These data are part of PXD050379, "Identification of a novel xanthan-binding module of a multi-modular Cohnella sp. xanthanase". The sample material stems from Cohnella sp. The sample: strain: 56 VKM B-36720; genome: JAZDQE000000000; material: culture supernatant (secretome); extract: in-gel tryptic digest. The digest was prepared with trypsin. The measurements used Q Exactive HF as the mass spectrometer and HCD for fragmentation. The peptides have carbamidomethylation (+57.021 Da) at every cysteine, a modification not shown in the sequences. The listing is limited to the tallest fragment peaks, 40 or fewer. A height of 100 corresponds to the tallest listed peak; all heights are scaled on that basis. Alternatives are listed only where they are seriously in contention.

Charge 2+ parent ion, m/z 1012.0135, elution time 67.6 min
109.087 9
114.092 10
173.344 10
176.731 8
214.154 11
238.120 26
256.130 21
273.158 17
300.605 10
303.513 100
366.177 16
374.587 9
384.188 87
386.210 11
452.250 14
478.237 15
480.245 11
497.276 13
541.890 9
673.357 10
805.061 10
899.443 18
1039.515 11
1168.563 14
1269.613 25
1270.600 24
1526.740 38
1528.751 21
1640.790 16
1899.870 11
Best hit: [Acetyl]-VNQIGSLTETFEAIEMAK
Assignment confidence: very low, 35%
Other candidates: another sequence or form (medium, 65%)
Matched peaks:
109.087 9 ?
114.092 10 a1
173.344 10 ?
176.731 8 ?
214.154 11 ?
238.120 26 b2-H2O
256.130 21 b2
273.158 17 ?
300.605 10 ?
303.513 100 ?
366.177 16 b3-H2O
374.587 9 ?
384.188 87 b3
386.210 11 ?
452.250 14 ?
478.237 15 y4
480.245 11 b4-NH3
497.276 13 b4
541.890 9 ?
673.357 10 ?
805.061 10 ?
899.443 18 ?
1039.515 11 y9
1168.563 14 y10
1269.613 25 y11
1270.600 24 ?
1526.740 38 y14
1528.751 21 b14-NH3
1640.790 16 ?
1899.870 11 ?